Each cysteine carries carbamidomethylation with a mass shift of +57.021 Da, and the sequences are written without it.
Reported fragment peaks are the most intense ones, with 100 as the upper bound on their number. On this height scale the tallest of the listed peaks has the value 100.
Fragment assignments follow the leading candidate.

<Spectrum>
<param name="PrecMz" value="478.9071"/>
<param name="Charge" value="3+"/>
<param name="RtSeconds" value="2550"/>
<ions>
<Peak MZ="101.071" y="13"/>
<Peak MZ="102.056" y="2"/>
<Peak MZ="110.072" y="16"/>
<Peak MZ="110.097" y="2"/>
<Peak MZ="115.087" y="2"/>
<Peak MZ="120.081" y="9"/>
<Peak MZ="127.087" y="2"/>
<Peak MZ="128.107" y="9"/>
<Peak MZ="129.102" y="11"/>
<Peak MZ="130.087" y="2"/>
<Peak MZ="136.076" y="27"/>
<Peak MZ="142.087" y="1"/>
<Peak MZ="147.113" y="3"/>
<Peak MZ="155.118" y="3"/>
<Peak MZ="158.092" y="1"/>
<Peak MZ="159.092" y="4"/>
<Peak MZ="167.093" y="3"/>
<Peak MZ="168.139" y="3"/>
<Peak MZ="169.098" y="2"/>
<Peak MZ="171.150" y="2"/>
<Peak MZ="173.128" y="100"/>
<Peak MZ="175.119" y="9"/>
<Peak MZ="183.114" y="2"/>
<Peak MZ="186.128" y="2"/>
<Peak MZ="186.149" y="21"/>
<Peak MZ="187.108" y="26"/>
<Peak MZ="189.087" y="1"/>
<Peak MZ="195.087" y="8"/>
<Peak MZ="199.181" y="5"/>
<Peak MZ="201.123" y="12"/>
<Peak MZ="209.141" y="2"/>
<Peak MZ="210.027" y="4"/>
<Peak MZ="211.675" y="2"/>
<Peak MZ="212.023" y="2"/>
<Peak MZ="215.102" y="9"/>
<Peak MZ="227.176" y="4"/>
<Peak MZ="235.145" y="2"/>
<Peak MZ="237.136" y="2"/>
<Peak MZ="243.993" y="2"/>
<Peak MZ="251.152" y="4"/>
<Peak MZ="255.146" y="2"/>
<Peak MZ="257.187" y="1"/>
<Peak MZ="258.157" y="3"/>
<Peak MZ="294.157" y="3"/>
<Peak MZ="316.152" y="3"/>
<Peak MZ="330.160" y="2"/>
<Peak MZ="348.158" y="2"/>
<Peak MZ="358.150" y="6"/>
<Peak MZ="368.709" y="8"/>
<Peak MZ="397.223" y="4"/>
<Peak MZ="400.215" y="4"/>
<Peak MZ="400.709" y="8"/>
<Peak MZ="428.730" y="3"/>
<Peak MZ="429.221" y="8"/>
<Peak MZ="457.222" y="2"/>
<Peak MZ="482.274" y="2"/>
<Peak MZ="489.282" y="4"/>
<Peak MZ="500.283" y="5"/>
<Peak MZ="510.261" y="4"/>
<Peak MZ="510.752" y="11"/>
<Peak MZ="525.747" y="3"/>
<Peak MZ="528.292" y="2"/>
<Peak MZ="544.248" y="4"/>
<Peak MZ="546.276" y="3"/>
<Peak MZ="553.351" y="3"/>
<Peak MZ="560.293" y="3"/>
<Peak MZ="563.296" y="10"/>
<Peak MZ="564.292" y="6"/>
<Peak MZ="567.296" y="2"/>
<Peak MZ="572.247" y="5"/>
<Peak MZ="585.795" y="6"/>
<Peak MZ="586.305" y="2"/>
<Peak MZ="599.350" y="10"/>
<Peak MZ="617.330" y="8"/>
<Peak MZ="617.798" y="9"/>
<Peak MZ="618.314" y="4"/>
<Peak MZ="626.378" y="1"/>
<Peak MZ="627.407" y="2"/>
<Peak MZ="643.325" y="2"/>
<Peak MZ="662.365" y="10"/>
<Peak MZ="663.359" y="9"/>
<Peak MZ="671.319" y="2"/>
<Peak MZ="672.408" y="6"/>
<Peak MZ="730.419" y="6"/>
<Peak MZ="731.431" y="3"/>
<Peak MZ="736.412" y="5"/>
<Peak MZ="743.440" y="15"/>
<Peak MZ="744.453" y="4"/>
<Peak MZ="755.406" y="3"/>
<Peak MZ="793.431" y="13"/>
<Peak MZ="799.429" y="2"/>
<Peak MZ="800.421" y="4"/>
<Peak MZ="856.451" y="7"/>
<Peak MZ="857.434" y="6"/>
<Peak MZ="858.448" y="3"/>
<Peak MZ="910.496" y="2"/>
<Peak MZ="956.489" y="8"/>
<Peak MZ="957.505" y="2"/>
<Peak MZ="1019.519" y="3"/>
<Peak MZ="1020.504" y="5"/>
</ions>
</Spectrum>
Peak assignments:
Imm-H	110.072
Imm-Y	136.076
y1-NH3	158.092
a2	173.128
y1	175.119
b2-H2O	183.114
b2	201.123
y2-CH4SO	258.157
int(GHV)	294.157
b3	316.152
int(YGH)	358.150
y6-CH4SO^2	368.709
y7-CH4SO^2	397.223
y6^2	400.709
y7^2	429.221
int(VYGH)	457.222
y4-CH4SO	500.283
y8^2	510.752
y9-CH4SO^2	528.292
y4-H2O	546.276
y9^2	560.293
y4	564.292
y5-CH4SO	599.350
y10^2	617.798
y5	663.359
y6-CH4SO	736.412
y7-CH4SO	793.431
y6	800.421
y7	857.434
y8	1020.504
Match: TVDVYGHVT(+27.99)LM(+15.99)R 90%
Mods: formylation on T9 and oxidation on M11
Theoretical neutral mass: 1433.6973 Da
Precursor mass error: +1.5 ppm
Intensity explained: 48%
Backbone bonds with an ion: 8 of 11
Neutral mass: 1433.699 Da
Order not fixed by the main ion series: T1-V2, T9-M11

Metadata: The study's record names Mus musculus and Rattus norvegicus. Peptides were generated by digestion with trypsin.